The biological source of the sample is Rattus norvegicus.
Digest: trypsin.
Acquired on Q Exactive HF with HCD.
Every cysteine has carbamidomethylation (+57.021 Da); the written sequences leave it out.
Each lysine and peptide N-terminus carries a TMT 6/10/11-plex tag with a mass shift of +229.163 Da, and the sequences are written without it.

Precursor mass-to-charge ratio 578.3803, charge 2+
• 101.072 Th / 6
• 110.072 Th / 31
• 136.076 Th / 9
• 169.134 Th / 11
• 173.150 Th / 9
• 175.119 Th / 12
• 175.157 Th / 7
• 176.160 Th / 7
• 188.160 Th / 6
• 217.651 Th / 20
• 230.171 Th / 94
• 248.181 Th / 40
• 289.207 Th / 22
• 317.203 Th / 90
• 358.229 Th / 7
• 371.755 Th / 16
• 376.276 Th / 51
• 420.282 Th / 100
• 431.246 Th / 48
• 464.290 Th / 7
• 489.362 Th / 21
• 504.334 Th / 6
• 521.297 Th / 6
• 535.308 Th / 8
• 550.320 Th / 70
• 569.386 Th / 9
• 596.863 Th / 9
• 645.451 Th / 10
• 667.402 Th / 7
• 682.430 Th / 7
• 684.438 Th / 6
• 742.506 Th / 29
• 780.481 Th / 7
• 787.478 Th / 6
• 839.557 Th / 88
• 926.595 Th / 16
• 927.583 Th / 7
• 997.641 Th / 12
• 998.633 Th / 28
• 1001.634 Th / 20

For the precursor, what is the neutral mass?
1154.746 Da = 2 × (m/z − 1.00728).

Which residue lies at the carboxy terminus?
Lysine (K).

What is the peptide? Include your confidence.
SPPGVLK
Reliability: secure

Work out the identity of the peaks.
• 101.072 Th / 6 n/a
• 110.072 Th / 31 n/a
• 136.076 Th / 9 n/a
• 169.134 Th / 11 n/a
• 173.150 Th / 9 n/a
• 175.119 Th / 12 n/a
• 175.157 Th / 7 n/a
• 176.160 Th / 7 n/a
• 188.160 Th / 6 n/a
• 217.651 Th / 20 n/a
• 230.171 Th / 94 intact tag
• 248.181 Th / 40 n/a
• 289.207 Th / 22 a1
• 317.203 Th / 90 b1
• 358.229 Th / 7 n/a
• 371.755 Th / 16 y5(2+)
• 376.276 Th / 51 y1
• 420.282 Th / 100 y6(2+)
• 431.246 Th / 48 n/a
• 464.290 Th / 7 int(PPGVL)
• 489.362 Th / 21 y2
• 504.334 Th / 6 n/a
• 521.297 Th / 6 n/a
• 535.308 Th / 8 n/a
• 550.320 Th / 70 b4-18
• 569.386 Th / 9 n/a
• 596.863 Th / 9 n/a
• 645.451 Th / 10 y4
• 667.402 Th / 7 b5
• 682.430 Th / 7 n/a
• 684.438 Th / 6 n/a
• 742.506 Th / 29 y5
• 780.481 Th / 7 b6
• 787.478 Th / 6 n/a
• 839.557 Th / 88 y6
• 926.595 Th / 16 n/a
• 927.583 Th / 7 n/a
• 997.641 Th / 12 n/a
• 998.633 Th / 28 n/a
• 1001.634 Th / 20 n/a

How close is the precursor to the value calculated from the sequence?
From the calculated m/z, 578.3787, an error of +2.7 ppm follows.

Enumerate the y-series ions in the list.
y1, y2, y4, y5 and y6.